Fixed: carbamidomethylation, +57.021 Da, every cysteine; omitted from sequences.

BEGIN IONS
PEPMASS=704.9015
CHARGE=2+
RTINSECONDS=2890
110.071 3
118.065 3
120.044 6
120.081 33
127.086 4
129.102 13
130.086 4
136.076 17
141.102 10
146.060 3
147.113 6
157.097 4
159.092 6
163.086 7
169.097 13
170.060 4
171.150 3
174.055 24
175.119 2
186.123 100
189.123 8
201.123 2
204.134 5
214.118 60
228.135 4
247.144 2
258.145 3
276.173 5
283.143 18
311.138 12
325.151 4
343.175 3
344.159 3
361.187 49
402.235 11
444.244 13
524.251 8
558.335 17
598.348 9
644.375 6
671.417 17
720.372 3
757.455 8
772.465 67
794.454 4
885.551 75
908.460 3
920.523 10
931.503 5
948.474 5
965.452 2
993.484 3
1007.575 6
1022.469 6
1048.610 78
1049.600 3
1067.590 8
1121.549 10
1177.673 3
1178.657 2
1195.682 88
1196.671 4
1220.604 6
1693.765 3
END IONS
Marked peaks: 147.113 [y1 +K]; 204.134 [y2 +G]; 402.235 [y4 +PT]; 558.335 [y5 +R]; 671.417 [y6 +I]; 772.465 [y7 +T]; 885.551 [y8 +L]; 1048.610 [y9 +Y]; 1195.682 [y10 +F]; 598.348 [y10 2+]; 214.118 [b2 +NV]; 361.187 [b3 +F]; 524.251 [b4 +Y]; 1007.575 [b8]; 129.102 [y1-H2O]; 130.086 [y1-NH3]; 1177.673 [y10-H2O]; 1178.657 [y10-NH3]; 343.175 [b3-H2O]; 344.159 [b3-NH3]; 720.372 [b6-H2O]; 186.123 [a2]; 247.144 [VF internal]; 283.143 [FY-CO internal]; 311.138 [FY internal]; 120.081 [immonium F]; 136.076 [immonium Y]
Suggested sequence: NVFYLTIRPTGK
Est. probability: 0.99
Modified residues: none
Elemental formula: C66H105N17O17
Bond coverage: 9 of 11
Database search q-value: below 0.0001
Source protein: Piwi domain-containing protein (SMACR_08605, A0A8S8ZP79)
Protein's organism: Sordaria macrospora
Measured neutral mass: 1407.788 Da

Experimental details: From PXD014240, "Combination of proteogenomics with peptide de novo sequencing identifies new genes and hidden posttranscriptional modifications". Biological source: Sordaria macrospora. The sample: strain: R19027 (wild type); genotype: wild type; genome: PRJNA391581; material: mycelium; time: 7 days; medium: BMM liquid medium; method: trypsin digestion, pH 8. enzyme=trypsin.